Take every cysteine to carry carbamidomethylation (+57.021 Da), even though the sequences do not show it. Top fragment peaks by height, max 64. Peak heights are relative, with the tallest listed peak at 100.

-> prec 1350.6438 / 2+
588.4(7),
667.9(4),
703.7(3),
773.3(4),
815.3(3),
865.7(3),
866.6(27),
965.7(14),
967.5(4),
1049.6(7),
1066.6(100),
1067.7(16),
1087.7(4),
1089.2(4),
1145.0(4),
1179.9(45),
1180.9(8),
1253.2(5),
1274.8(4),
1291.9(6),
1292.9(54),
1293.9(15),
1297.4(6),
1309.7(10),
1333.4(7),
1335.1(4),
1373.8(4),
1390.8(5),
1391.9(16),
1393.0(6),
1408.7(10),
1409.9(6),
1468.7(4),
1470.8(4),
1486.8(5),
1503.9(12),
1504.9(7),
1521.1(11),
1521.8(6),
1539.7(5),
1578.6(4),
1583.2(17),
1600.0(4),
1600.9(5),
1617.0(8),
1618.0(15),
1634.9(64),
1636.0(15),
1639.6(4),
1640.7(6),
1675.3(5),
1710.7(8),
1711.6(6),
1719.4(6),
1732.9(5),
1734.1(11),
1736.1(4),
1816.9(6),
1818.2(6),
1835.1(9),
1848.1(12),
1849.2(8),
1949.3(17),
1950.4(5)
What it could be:
  FSDDSAETNVNEVLITVYDALQEK	confident
PTMs: none | Molecular formula: C117H182N28O45 | Share of listed intensity explained: 73% | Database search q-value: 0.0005 | From protein: UPF0297 protein YrzL (yrzL, Q7WY61) | Observed mass: 2699.273 Da | Order not fixed by the main ion series: F1-E7, V10-N11, I15-T16, A20-K24
Explained peaks:
588.4(7) (y5),
667.9(4) (unassigned),
703.7(3) (y6),
773.3(4) (unassigned),
815.3(3) (unassigned),
865.7(3) (unassigned),
866.6(27) (y7),
965.7(14) (y8),
967.5(4) (b9),
1049.6(7) (unassigned),
1066.6(100) (b10 or y9),
1067.7(16) (unassigned),
1087.7(4) (unassigned),
1089.2(4) (unassigned),
1145.0(4) (unassigned),
1179.9(45) (y10),
1180.9(8) (y10 isotope),
1253.2(5) (unassigned),
1274.8(4) (y11-H2O),
1291.9(6) (unassigned),
1292.9(54) (y11),
1293.9(15) (y11 isotope),
1297.4(6) (unassigned),
1309.7(10) (b12),
1333.4(7) (unassigned),
1335.1(4) (unassigned),
1373.8(4) (y12-H2O),
1390.8(5) (b13-H2O),
1391.9(16) (y12),
1393.0(6) (y12 isotope),
1408.7(10) (b13),
1409.9(6) (unassigned),
1468.7(4) (unassigned),
1470.8(4) (unassigned),
1486.8(5) (unassigned),
1503.9(12) (y13-NH3 or b14-H2O),
1504.9(7) (unassigned),
1521.1(11) (y13),
1521.8(6) (b14),
1539.7(5) (unassigned),
1578.6(4) (unassigned),
1583.2(17) (unassigned),
1600.0(4) (unassigned),
1600.9(5) (unassigned),
1617.0(8) (b15-H2O or y14-H2O),
1618.0(15) (y14-NH3 or b15-NH3),
1634.9(64) (y14 or b15),
1636.0(15) (unassigned),
1639.6(4) (unassigned),
1640.7(6) (unassigned),
1675.3(5) (unassigned),
1710.7(8) (unassigned),
1711.6(6) (unassigned),
1719.4(6) (unassigned),
1732.9(5) (unassigned),
1734.1(11) (y15),
1736.1(4) (b16),
1816.9(6) (b17-H2O),
1818.2(6) (b17-NH3),
1835.1(9) (b17),
1848.1(12) (y16),
1849.2(8) (y16 isotope),
1949.3(17) (y17),
1950.4(5) (y17 isotope)

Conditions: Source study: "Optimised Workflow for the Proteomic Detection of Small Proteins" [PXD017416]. The sample comes from Bacillus subtilis subsp. subtilis str. 168. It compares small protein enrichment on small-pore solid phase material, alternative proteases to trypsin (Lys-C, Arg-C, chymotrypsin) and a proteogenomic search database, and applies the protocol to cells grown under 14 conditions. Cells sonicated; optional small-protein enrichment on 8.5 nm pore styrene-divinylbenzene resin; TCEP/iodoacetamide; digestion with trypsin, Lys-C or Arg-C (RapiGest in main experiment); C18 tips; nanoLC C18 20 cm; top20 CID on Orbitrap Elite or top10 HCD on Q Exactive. Experimental condition: strain: 168 trp+; material: cells (intracellular proteins); extract: Lys-C digest; method: LTQ Orbitrap Elite, CID. Proteolysis was carried out with trypsin. Fragment ions were generated by CID. Expect fragment mass errors of up to 0.5 m/z.